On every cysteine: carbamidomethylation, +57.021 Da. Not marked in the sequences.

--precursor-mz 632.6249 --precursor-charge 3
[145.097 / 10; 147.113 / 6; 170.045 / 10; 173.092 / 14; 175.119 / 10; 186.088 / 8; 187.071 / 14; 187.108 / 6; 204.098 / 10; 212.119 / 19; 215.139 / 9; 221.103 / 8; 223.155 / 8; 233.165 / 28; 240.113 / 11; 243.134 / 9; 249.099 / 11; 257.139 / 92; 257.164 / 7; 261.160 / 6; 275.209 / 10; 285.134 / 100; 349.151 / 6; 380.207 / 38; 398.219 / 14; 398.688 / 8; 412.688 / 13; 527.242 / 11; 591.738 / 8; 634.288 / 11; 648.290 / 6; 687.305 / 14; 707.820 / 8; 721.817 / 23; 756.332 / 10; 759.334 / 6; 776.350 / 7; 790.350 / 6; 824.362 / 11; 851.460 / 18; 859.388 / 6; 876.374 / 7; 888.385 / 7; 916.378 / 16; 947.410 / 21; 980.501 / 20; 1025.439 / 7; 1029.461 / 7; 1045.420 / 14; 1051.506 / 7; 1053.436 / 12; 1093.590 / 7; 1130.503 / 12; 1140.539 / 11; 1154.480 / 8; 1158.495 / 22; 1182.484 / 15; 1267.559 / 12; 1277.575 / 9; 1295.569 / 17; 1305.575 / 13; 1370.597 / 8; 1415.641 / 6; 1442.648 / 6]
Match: HFIEGGDTGNREEHINA (highly likely, 90%)
Mods: none
Precursor error: -1.5 ppm
Intensity explained: 39%
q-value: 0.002
Observed mass: 1894.853 Da
Specificity: one end was not made by the enzyme
Stretches of unproven order: H1-F2, E4-D7, T8-E13, N16-A17
Ion assignments:
y2 +NA: 204.10
y10: 1140.54
b2 +HF: 285.13
b3 +I: 398.22
b7: 756.33
b13++: 721.82
b14++ +H: 790.35
y2-H2O: 186.09
y2-NH3: 187.07
b3-H2O: 380.21
b12-H2O: 1295.57
b12-H2O++: 648.29
a2: 257.14

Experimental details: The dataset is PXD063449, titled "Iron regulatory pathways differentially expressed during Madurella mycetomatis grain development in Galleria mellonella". In terms of species, the sample is from Madurella mycetomatis. Sample conditions: strain: MM55; material: mycelia; treatment: iron limitation; time: 7 days; medium: iron-deplete yeast nitrogen base with glucose and glutamine, pH 6.5; extract: SDS lysate, FASP tryptic digest. Protease: trypsin. The measurements used Q Exactive as the mass spectrometer and HCD for fragmentation.